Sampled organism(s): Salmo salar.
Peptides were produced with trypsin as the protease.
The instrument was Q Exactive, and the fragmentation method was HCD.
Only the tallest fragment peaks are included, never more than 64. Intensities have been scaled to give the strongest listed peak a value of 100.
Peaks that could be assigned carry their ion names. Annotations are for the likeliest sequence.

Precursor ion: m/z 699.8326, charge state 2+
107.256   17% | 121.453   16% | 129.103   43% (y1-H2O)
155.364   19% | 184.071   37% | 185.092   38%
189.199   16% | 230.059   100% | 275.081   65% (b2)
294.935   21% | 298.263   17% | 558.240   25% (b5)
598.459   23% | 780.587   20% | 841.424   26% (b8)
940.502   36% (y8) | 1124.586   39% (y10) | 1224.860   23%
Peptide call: C(cam)NPSVGLIC(cam)HNK [90%]
Monoisotopic mass: 1397.6544 Da | Backbone bonds with an ion: 4 of 11 | Measured neutral mass: 1397.651 Da